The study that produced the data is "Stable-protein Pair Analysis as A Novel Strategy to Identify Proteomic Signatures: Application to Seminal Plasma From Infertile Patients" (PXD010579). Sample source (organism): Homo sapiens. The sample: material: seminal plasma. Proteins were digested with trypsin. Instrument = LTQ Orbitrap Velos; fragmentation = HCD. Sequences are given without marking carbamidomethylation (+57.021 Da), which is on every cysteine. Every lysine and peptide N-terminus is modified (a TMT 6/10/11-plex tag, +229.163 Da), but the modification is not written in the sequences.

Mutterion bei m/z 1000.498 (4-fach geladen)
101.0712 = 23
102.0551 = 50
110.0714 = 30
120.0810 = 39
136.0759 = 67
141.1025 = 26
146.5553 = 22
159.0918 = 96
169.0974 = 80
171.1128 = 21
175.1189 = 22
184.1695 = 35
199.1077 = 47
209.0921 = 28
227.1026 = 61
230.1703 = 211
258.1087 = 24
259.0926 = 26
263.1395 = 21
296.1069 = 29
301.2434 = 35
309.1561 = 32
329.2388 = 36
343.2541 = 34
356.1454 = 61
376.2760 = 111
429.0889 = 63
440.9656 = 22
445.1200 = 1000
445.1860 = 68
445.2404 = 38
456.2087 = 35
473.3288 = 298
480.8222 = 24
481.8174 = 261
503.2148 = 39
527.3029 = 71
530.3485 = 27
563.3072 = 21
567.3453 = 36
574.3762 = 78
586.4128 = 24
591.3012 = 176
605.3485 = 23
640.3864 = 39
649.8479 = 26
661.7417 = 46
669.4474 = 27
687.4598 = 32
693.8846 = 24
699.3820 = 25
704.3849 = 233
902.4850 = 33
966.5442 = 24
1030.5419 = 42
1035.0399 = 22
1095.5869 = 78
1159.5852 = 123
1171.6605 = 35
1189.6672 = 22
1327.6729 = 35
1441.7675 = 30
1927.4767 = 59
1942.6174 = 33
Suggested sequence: VM[Oxidation]DLPTQEPALGTTCYASGWGSIEPEEFLTPK
Confidence: 90%
Other contenders: none close
Modifications: oxidation on M2
Molecular formula: C173[13C]8H278N38[15N]2O57S2
Monoisotopic mass: 3997.9735 Da
Intensity explained: 48%
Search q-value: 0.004
Neutral mass: 3997.963 Da
Order not fixed by the main ion series: M2-D3, P5-T6, P9-A10, L11-E24, P25-F28
Matched peaks:
473.3288 → y2
704.3849 → b4
230.1703 → intact tag
591.3012 → b3
1159.5852 → b8
376.2760 → y1
159.0918 → immonium W
574.3762 → y3
1095.5869 → b8-CH4SO
527.3029 → b3-CH4SO
136.0759 → immonium Y
356.1454 → int EPE
102.0551 → immonium E
1030.5419 → b7
120.0810 → immonium F
640.3864 → b4-CH4SO
503.2148 → int PEEF
329.2388 → b1
1327.6729 → b10
301.2434 → a1
456.2087 → int PTQE
1171.6605 → y8-H2O
902.4850 → b6
687.4598 → y4
669.4474 → y4-H2O
966.5442 → b7-CH4SO
101.0712 → immonium Q
1189.6672 → y8
563.3072 → a3